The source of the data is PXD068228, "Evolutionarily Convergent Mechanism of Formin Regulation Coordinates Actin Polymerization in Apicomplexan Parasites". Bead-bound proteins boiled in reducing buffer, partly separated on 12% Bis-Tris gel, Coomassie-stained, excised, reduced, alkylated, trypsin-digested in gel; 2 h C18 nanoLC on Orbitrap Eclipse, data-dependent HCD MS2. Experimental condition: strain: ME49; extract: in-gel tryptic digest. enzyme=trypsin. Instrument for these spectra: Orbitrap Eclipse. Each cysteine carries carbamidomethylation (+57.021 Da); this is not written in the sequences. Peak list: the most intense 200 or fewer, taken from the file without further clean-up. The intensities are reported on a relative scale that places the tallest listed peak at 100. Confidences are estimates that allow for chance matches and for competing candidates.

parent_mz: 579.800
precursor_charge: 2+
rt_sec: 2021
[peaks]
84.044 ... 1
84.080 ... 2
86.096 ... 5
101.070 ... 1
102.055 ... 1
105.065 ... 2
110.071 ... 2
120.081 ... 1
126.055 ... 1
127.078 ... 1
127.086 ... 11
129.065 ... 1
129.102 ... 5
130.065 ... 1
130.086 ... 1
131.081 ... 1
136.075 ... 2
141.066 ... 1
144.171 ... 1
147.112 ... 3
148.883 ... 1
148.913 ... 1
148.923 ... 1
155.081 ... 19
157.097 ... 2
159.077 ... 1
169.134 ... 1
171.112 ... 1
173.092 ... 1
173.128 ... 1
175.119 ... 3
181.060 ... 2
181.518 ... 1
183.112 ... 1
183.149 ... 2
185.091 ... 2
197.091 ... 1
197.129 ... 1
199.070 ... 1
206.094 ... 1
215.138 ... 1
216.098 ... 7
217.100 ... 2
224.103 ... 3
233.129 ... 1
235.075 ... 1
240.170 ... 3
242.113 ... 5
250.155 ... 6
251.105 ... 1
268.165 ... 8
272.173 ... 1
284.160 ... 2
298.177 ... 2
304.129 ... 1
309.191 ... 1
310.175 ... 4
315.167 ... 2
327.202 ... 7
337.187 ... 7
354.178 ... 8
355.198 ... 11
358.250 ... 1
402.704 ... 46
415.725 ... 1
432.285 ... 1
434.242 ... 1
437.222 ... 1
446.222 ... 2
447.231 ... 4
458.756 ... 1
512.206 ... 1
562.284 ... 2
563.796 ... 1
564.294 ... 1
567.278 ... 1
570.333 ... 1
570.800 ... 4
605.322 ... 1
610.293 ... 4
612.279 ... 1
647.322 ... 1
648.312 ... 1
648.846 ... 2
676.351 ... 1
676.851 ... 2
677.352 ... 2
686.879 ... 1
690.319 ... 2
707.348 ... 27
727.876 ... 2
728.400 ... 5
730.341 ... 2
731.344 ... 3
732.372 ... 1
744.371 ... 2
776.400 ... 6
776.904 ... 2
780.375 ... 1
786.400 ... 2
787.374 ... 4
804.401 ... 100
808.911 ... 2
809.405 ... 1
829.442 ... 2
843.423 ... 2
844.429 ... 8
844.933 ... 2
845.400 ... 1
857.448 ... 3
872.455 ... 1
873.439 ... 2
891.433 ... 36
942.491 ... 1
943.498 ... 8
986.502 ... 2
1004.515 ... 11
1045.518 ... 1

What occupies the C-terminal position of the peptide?
That is arginine (R).

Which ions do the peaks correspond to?
y1 +R (175.119) | y4 +GSQ (447.231) | y5 +Y (610.293) | y6 +P (707.348) | y6++ (354.178) | y7 +P (804.401) | y7++ (402.704) | y8 +S (891.433) | y8++ (446.222) | y9 +L (1004.515) | b2 +GP (155.081) | b3 +L (268.165) | b4 +S (355.198) | y6-NH3 (690.319) | y7-NH3 (787.374) | y9-H2O (986.502) | b3-H2O (250.155) | b4-H2O (337.187) | b5-H2O (434.242) | a2 (127.086) | a3 (240.170) | a4 (327.202) | SP-CO internal (157.097) | SP internal (185.091) | PLS internal (298.177) | Q-NH3 immonium (84.044) | L/I immonium (86.096) | Q immonium (101.070) | Y immonium (136.075)

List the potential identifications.
1. GPLSPPYGSQR (99%)
Probably mixed in: SQVIYEGAYK/2 at m/z 579.30, with y1 (147.112) | b2 (216.098) | y2 (310.175) | b3 (315.167) | y5 (567.278) | y6 (730.341) | y7 (843.423) | y8 (942.491)